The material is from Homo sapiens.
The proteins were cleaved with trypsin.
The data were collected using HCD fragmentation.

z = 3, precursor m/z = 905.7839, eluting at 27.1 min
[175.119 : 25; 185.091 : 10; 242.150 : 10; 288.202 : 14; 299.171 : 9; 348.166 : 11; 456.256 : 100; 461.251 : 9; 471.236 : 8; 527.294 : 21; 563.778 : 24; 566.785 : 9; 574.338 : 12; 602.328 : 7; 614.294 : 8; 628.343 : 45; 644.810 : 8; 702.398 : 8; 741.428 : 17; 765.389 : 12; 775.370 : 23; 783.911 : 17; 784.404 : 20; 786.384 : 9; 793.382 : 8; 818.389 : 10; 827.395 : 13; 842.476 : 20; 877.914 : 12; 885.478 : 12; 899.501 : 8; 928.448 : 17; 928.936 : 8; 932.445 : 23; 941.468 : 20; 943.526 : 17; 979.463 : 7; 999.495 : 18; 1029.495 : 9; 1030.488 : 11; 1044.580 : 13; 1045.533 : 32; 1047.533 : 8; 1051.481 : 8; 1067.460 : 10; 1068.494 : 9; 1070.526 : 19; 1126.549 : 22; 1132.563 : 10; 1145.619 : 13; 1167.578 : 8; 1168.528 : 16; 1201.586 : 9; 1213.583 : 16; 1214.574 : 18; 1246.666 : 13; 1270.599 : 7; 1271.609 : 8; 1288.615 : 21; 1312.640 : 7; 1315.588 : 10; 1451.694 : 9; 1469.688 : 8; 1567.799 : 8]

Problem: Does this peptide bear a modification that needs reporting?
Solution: Yes; acetylation on the N-terminus.

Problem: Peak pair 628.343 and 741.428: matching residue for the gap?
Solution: For a gap of 113.085, the match is leucine or isoleucine (L/I), with residue mass 113.084.

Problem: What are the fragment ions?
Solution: 175.12 = y1, 456.26 = y4, 527.29 = y5, 628.34 = y6, 741.43 = y7, 842.48 = y8, 943.53 = y9, 1044.58 = y10, 1145.62 = y11, 1246.67 = y12, 348.17 = b3, 461.25 = b4, 574.34 = b5, 702.40 = b6, 932.45 = b8, 1045.53 = b9, 1132.56 = b10, 566.79 = b10 2+, 1469.69 = b13, 941.47 = y18-NH3 2+, 1201.59 = b11-H2O, 1288.62 = b12-H2O, 644.81 = b12-H2O 2+, 1451.69 = b13-H2O, 827.40 = b15-H2O 2+, 877.91 = b16-H2O 2+, 928.45 = b17-H2O 2+, 928.94 = b17-NH3 2+, 979.46 = b18-NH3 2+, 185.09 = internal PS, 242.15 = internal LQ

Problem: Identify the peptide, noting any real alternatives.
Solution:
1. (+42.01)-PAHLLQDDISSSYTTTTTITAPPSR: 0.99

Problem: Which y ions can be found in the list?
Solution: y1, y4, y5, y6, y7, y8, y9, y10, y11 and y12.

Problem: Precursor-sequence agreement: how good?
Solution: Error -3.7 ppm vs. calculated m/z 905.7872.

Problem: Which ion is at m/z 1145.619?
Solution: You are looking at y11 at m/z 1145.619, which corresponds to the last 11 residues (TTTTITAPPSR), charge 1+.